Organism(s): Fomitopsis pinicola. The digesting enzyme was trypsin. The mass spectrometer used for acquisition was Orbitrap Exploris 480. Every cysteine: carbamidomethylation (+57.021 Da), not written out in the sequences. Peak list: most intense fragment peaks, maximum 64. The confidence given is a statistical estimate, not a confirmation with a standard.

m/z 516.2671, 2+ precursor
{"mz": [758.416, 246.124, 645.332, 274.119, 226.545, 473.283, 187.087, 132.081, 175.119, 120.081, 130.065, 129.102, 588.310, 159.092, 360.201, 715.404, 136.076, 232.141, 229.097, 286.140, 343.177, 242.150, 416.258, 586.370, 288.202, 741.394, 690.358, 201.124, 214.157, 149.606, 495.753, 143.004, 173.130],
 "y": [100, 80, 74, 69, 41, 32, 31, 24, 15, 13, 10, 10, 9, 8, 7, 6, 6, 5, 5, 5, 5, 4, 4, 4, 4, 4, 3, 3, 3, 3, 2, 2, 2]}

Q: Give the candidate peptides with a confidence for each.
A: SWLGDLQGR (0.99)

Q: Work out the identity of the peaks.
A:
Imm-W	159.092
y1	175.119
internal-LQ-CO	214.157
y2	232.141
internal-LQ	242.150
a2	246.124
b2	274.119
internal-LGD	286.140
y3-NH3	343.177
y3	360.201
y4	473.283
y5	588.310
y6	645.332
y7-NH3	741.394
y7	758.416

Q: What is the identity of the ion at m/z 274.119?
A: m/z 274.119: b2, the first 2 residues (SW), charge 1+.

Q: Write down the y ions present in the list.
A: y1, y2, y3, y4, y5, y6 and y7.

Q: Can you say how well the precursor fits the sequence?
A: Calculation gives m/z 516.2671, hence an error of +0.1 ppm.

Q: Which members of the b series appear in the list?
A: b2.